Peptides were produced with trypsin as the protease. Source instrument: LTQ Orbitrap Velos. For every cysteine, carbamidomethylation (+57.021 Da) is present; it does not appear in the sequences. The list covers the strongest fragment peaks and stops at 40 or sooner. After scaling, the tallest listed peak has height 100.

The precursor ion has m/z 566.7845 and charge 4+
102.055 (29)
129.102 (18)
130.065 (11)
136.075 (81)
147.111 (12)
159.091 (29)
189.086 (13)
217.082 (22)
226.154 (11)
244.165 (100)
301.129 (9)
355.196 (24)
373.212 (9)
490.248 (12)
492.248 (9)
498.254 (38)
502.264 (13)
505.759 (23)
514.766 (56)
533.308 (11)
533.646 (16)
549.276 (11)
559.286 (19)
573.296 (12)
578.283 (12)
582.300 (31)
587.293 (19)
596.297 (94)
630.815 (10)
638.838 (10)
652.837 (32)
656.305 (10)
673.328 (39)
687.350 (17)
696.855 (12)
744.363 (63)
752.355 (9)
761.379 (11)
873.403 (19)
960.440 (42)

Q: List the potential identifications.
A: GRFHKVDSTYLSEANWEPK
ID confidence: 99%

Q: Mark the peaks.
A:
immonium E: 102.055
y1-H2O: 129.102
immonium Y: 136.075
y1: 147.111
immonium W: 159.091
internal ST: 189.086
internal SE: 217.082
y2-H2O: 226.154
y2: 244.165
internal NW: 301.129
y3-H2O: 355.196
y3: 373.212
b4: 498.254
b9-H2O 2+: 505.759
b9 2+: 514.766
y4: 559.286
b10-H2O 2+: 587.293
b10 2+: 596.297
b11 2+: 652.837
y5-NH3: 656.305
y5: 673.328
b12-H2O 2+: 687.350
y6: 744.363
b13-NH3 2+: 752.355
y7: 873.403
y8: 960.440

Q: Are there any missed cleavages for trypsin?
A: 2 (after R2 and K5).

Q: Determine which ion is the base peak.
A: You are looking at y2 at m/z 244.165, which corresponds to the last 2 residues (PK), charge 1+.